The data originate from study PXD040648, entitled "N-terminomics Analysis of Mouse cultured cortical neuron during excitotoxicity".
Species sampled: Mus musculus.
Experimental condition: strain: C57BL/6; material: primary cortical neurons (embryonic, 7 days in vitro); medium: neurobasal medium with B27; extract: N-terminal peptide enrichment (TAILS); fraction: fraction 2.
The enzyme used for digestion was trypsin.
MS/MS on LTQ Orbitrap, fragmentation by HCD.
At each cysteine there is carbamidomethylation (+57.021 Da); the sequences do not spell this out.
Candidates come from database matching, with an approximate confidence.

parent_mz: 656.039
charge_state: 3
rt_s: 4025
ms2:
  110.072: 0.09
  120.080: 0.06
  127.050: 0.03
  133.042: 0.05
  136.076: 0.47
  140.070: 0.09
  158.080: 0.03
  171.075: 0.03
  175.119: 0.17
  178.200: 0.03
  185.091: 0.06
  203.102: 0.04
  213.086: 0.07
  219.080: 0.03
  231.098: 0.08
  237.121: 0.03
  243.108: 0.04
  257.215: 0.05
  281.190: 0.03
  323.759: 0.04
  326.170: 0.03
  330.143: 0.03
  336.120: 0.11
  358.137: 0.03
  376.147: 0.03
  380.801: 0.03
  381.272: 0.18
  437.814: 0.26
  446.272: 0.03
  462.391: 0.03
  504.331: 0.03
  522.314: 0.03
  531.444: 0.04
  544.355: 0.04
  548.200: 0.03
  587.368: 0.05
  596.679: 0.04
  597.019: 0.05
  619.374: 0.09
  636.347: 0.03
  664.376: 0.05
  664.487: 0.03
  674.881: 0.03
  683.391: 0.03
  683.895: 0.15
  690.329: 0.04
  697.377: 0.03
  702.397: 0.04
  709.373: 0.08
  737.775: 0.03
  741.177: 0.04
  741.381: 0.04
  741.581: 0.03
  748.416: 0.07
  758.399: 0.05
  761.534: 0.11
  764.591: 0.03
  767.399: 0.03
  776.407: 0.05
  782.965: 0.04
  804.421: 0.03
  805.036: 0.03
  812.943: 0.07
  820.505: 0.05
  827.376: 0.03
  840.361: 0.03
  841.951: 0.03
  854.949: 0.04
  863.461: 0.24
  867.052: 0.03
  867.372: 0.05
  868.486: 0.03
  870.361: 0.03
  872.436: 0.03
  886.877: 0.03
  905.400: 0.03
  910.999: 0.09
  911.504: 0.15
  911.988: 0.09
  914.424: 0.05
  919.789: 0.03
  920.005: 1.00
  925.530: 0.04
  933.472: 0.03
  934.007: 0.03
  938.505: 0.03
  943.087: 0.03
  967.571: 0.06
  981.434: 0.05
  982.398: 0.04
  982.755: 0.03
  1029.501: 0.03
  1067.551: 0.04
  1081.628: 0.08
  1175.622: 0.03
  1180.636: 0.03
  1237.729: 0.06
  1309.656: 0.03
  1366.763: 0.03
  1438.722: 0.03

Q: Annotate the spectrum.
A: y15++ (920.005), y14++ (863.461), y1 (175.119), y11++ (683.895), y15-H2O++ iso1 (911.504), y15-H2O++ (910.999), y10++ (619.374), y13++ (812.943), y12++ (748.416), y10 (1237.729), immonium F (120.080), y8 (967.571), y7 (820.505), y6 (664.376), y14-NH3++ (854.949), y13-NH3++ (804.421), y4 (446.272)

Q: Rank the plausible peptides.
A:
1) (me2)-VITEEEK(me2)NFK(me2)AFASLR	0.90

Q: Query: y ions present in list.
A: y1, y4, y6, y7, y8, y10, y11, y12, y13, y14 and y15.